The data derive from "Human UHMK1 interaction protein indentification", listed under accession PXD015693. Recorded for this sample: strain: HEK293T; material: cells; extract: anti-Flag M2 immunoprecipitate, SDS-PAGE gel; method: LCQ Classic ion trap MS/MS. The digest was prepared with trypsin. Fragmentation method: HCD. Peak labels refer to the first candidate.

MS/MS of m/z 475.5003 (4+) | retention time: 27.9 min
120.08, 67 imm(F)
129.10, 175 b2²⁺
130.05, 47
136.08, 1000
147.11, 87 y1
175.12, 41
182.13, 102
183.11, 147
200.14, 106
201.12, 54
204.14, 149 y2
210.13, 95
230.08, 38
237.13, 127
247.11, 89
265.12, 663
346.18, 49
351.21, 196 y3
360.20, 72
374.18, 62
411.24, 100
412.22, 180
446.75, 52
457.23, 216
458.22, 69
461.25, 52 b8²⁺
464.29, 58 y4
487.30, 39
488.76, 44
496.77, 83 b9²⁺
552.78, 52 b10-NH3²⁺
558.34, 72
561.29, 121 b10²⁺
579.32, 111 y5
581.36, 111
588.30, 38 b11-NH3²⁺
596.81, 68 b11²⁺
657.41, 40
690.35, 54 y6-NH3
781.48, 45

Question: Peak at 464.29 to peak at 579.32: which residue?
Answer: They sit 115.03 apart, and that matches aspartate (D) (residue mass 115.03).

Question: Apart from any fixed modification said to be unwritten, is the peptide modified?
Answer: Nope.

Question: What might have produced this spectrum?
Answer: KKAVDQHNAEAQDIFGK
ID confidence: very likely
Could also be: none in contention

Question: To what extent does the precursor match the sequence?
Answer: The m/z calculates to 475.4984, so the error is +3.9 ppm.

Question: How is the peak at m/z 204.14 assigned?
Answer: m/z 204.14: y2, the last 2 residues (GK), charge 1+.